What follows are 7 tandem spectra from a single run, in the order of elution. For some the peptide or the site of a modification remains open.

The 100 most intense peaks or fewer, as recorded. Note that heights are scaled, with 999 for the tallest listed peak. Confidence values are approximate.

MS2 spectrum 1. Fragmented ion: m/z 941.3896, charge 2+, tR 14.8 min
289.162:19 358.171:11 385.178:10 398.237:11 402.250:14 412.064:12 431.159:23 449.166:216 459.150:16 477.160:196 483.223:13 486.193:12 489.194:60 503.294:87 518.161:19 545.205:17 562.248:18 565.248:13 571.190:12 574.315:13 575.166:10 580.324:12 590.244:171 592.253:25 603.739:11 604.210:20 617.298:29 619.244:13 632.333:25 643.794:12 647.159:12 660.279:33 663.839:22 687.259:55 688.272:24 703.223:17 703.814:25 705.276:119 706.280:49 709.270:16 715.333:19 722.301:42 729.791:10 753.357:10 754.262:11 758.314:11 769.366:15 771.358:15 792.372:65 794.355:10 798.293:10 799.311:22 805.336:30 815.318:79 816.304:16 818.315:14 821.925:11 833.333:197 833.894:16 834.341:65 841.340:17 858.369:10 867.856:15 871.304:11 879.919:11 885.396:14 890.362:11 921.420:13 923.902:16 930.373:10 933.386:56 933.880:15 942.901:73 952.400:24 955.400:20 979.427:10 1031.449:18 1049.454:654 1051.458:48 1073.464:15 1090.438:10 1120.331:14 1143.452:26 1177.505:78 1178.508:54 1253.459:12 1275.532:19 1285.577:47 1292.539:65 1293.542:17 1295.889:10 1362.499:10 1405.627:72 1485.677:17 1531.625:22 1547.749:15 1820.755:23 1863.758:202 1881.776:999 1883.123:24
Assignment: TD(-18.01)DYLDQPC(+57.02)C(+57.02)ETINR
Estimated probability: 30%
Other contenders: TDD(-18.01)YLDQPC(+57.02)C(+57.02)ETINR (confidence 30%); T(-18.01)DDYLDQPC(+57.02)C(+57.02)ETINR (confidence 30%)
Localization is not certain.
Species: Mus musculus
Precursor neutral mass: 1880.765 Da
Ions assigned under the best match:
* 1881.776 = precursor
* 1049.454 = y8
* 449.166 = a4
* 833.333 = b7
* 477.160 = b4
* 590.244 = b5
* 705.276 = b6
* 503.294 = y4
* 815.318 = b7-H2O
* 1177.505 = y9
* 1405.627 = y11
* 834.341 = b7 M+1
* 1292.539 = y10
* 792.372 = y6
* 687.259 = b6-H2O
* 1178.508 = y9 M+1
* 706.280 = b6 M+1
* 805.336 = a7
* 632.333 = y5
* 952.400 = y7
* 1275.532 = y10-NH3
* 289.162 = y2
* 1031.449 = y8-H2O
* 562.248 = a5
* 1293.542 = y10 M+1
* 459.150 = b4-H2O
* 816.304 = b7-NH3
* 402.250 = y3
* 930.373 = b8

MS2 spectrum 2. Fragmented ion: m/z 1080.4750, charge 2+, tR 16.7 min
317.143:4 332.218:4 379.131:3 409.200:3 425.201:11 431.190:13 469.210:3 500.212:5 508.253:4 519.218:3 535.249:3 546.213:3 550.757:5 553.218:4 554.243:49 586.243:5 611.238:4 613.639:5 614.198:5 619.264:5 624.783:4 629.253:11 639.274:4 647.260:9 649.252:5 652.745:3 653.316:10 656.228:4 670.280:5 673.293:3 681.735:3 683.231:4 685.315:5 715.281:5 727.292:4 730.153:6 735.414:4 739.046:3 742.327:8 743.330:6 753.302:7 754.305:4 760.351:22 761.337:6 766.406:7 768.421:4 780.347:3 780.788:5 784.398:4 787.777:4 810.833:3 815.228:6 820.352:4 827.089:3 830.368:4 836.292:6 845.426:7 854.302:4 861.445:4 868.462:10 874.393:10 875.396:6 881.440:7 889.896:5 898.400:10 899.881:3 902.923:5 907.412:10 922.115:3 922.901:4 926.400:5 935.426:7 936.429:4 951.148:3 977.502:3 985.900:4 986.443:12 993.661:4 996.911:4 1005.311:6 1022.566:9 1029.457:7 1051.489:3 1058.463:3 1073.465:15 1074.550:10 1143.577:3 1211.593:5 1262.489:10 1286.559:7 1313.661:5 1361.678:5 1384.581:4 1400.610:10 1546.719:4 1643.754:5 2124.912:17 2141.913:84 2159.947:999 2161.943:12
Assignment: TSQNSELNNM(+31.99)QDLVEDYK
Estimated probability: 35%
Other contenders: none found
Precursor neutral mass: 2158.935 Da
Ions assigned:
* 2159.947 = precursor
* 554.243 = y4
* 760.351 = b7
* 431.190 = b4
* 986.443 = y16++
* 629.253 = b6-H2O
* 425.201 = y3
* 1400.610 = y11
* 653.316 = y5
* 1262.489 = b11-NH3
* 874.393 = b8
* 647.260 = b6
* 742.327 = b7-H2O
* 881.440 = y7
* 766.406 = y6
* 1286.559 = y10
* 743.330 = b7-H2O M+1
* 875.396 = b8 M+1
* 500.212 = b5-H2O
* 317.143 = b3

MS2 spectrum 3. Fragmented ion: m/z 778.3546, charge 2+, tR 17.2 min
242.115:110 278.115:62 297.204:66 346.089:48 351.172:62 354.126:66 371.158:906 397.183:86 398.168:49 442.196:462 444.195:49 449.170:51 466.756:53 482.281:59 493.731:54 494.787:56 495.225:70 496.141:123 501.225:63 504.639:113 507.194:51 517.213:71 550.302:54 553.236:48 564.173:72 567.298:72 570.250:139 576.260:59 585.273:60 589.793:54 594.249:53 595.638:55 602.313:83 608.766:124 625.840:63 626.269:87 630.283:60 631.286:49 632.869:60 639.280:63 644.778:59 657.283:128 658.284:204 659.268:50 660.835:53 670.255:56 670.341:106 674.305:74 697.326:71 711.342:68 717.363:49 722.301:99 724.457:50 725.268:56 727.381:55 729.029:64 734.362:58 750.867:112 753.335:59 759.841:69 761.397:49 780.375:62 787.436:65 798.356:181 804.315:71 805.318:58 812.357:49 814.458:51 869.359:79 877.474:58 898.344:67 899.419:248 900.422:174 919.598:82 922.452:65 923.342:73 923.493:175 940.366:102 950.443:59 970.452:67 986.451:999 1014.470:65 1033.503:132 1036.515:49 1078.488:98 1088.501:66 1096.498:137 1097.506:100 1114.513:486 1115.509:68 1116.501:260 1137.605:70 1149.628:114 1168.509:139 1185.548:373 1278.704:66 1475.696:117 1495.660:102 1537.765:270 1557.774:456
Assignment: (+27.99)-NVEAQSTEEM(+15.99)FVK
Estimated probability: 90%
Other contenders: none found
Mods: formylation on the N-terminus and oxidation on M10
Species: Mus musculus
Precursor neutral mass: 1554.695 Da
Residues the ladder does not order: N1-V2, E8-K13
Ions assigned:
* 986.451 = y8
* 371.158 = b3
* 1114.513 = y9
* 442.196 = b4
* 1185.548 = y10
* 899.419 = y7
* 798.356 = y6
* 900.422 = y7 M+1
* 570.250 = b5
* 1168.509 = y10-NH3
* 1096.498 = y9-H2O
* 657.283 = b6
* 242.115 = b2
* 1097.506 = y9-H2O M+1
* 869.359 = b8-H2O
* 1115.509 = y9 M+1
* 354.126 = b3-NH3
* 922.452 = y8-CH4SO
* 639.280 = b6-H2O
* 780.375 = y6-H2O
* 493.731 = y8++
* 553.236 = b5-NH3

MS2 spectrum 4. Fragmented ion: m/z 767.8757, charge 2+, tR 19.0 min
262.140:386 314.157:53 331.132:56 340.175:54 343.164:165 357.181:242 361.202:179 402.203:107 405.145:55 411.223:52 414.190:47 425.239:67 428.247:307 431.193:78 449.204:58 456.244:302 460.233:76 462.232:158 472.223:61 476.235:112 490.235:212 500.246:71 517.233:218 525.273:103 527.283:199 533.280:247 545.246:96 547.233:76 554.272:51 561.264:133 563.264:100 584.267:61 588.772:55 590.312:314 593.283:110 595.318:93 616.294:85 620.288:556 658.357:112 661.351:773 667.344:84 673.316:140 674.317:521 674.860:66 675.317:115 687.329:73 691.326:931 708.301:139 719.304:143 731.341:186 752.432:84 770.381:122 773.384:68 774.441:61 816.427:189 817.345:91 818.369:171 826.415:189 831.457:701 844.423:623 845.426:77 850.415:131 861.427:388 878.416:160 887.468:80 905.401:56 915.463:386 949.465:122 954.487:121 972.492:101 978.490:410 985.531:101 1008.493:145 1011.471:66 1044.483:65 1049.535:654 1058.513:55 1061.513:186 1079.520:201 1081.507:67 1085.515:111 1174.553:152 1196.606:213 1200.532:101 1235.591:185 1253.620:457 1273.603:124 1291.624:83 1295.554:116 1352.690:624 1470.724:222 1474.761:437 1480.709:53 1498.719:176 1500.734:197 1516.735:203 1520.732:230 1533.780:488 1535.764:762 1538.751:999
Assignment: ADIGVAM(+15.99)GIAGSDVS(+27.99)K
Estimated probability: 90%
Other contenders: none found
Mods: oxidation on M7 and formylation on S15
Species: Mus musculus
Precursor neutral mass: 1533.737 Da
Residues the ladder does not order: A1-I3, S15-K16
Ions assigned:
* 691.326 = y7
* 844.423 = b9
* 620.288 = y6
* 674.317 = b7
* 861.427 = y9
* 915.463 = b10
* 262.140 = y2
* 428.247 = a5
* 456.244 = b5
* 357.181 = b4
* 1079.520 = y11
* 527.283 = b6
* 826.415 = b9-H2O
* 816.427 = a9
* 731.341 = b8
* 1235.591 = y13
* 361.202 = y3
* 1174.553 = b13
* 673.316 = y7-H2O
* 1273.603 = b14
* 954.487 = b11-H2O
* 675.317 = b7 M+1
* 476.235 = y4
* 972.492 = b11
* 563.264 = y5
* 667.344 = b8-CH4SO
* 887.468 = a10
* 845.426 = b9 M+1

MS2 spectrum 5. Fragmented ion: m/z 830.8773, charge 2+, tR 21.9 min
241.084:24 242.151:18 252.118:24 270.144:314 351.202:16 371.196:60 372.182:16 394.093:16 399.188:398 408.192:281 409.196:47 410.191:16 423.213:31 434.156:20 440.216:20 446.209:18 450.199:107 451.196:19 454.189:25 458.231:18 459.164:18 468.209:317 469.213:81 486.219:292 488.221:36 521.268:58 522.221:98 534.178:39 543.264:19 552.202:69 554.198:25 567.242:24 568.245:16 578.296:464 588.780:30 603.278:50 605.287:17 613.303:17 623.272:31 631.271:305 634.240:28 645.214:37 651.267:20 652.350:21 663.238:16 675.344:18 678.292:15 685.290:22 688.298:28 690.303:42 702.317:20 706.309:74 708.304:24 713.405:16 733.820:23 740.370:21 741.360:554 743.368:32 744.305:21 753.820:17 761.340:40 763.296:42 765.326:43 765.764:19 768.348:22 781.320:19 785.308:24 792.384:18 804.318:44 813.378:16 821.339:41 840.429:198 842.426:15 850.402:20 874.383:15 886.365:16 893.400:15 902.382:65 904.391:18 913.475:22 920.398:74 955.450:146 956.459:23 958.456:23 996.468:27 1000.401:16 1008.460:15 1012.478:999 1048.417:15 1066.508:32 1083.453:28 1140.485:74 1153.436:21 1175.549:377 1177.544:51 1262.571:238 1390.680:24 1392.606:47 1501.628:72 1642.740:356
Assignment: (+27.99)-IQESYGDVYGIC(+57.02)TK
Estimated probability: 90%
Other contenders: none found
Mods: formylation on the N-terminus and carbamidomethylation on C12
Species: Mus musculus
Precursor neutral mass: 1659.740 Da
Residues the ladder does not order: I1-Q2, C12-K14
Ions assigned:
* 1012.478 = y9
* 741.360 = y6
* 578.296 = y5
* 399.188 = b3
* 1175.549 = y10
* 468.209 = b4-H2O
* 270.144 = b2
* 631.271 = b5-H2O
* 486.219 = b4
* 408.192 = y3
* 1262.571 = y11
* 840.429 = y7
* 955.450 = y8
* 469.213 = b4-H2O M+1
* 920.398 = b8
* 706.309 = b6
* 1140.485 = b10
* 902.382 = b8-H2O
* 371.196 = a3
* 409.196 = y3 M+1
* 821.339 = b7
* 623.272 = y11-NH3++
* 1083.453 = b9
* 688.298 = b6-H2O
* 956.459 = y8 M+1
* 242.151 = a2

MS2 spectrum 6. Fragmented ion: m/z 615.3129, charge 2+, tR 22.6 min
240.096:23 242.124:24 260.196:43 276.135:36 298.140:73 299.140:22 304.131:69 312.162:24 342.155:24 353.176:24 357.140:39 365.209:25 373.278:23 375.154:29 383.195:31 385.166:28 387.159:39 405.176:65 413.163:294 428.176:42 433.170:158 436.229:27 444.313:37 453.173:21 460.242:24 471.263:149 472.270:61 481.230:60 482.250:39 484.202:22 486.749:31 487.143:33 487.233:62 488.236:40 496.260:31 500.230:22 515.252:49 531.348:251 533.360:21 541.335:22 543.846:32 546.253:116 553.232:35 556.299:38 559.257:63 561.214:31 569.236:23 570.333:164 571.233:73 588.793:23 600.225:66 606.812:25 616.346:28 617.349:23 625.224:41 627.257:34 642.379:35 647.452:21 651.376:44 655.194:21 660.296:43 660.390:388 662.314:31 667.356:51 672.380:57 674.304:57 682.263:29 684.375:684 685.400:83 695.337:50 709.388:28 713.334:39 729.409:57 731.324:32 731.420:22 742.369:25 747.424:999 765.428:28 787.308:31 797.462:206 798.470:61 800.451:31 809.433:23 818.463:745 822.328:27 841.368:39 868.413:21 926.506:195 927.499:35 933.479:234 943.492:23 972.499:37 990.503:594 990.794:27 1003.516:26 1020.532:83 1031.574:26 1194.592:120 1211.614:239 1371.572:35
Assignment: (+27.99)-FQELNVQAPR
Estimated probability: 85%
Other contenders: none found
Mods: formylation on the N-terminus
Species: Mus musculus
Precursor neutral mass: 1228.611 Da
Residues the ladder does not order: F1-Q2, Q7-R10
Ions assigned:
* 684.375 = y6
* 797.462 = y7
* 926.506 = y8
* 570.333 = y5
* 433.170 = b3
* 471.263 = y4
* 546.253 = b4
* 304.131 = b2
* 405.176 = a3
* 472.270 = y4 M+1
* 798.470 = y7 M+1
* 667.356 = y6-NH3
* 660.296 = b5
* 276.135 = a2

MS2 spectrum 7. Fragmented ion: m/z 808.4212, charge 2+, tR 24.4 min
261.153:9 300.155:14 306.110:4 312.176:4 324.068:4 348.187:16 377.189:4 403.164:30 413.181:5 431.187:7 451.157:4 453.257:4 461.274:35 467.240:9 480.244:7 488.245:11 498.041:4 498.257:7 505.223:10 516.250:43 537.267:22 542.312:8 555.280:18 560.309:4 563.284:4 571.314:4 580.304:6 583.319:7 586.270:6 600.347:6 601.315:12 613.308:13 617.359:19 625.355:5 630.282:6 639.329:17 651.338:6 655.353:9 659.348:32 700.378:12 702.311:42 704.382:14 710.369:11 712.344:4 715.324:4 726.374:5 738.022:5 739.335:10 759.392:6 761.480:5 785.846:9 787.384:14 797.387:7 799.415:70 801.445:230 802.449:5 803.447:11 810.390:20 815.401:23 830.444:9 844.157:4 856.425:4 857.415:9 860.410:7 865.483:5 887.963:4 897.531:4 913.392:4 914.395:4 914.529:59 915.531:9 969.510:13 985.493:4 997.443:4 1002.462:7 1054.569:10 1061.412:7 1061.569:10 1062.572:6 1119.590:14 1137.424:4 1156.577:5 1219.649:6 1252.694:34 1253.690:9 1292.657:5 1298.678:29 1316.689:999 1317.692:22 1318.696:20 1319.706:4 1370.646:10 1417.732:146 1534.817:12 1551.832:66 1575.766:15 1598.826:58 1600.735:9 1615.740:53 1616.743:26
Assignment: (+27.99)-GLTPTGM(+15.99)LPSGVLSGGK
Estimated probability: 90%
Other contenders: none found
Mods: formylation on the N-terminus and oxidation on M7
Species: Mus musculus
Precursor neutral mass: 1614.828 Da
Residues the ladder does not order: G1-L2, G11-V12, G15-K17
Ions assigned:
* 1316.689 = y14
* 801.445 = y9
* 1417.732 = y15
* 799.415 = precursor-H2O++
* 914.529 = y10
* 516.250 = int(PTGM(+15.99)L)
* 702.311 = b7
* 461.274 = y5
* 1252.694 = y14-CH4SO
* 403.164 = int(PTGM(+15.99))
* 1298.678 = y14-H2O
* 815.401 = b8
* 537.267 = b6-H2O
* 1317.692 = y14 M+1
* 1318.696 = y14 M+2
* 617.359 = y7
* 555.280 = b6
* 348.187 = y4
* 704.382 = y8
* 300.155 = b3
* 601.315 = y13-H2O++
* 1061.569 = y11
* 915.531 = y10 M+1
* 1253.690 = y14-CH4SO M+1
* 261.153 = y3
* 480.244 = b5-H2O
* 797.387 = b8-H2O
* 498.257 = b5
* 1219.649 = y13
* 1062.572 = y11 M+1
* 802.449 = y9 M+1
* 306.110 = int(TGM(+15.99))
* 1319.706 = y14 M+3

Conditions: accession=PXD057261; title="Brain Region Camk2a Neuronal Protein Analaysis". The sample under study is from Mus musculus. Sample conditions: extract: BONCAT-labelled protein enrichment (DBCO beads). The enzyme used for digestion was trypsin. Instrument | timsTOF Pro.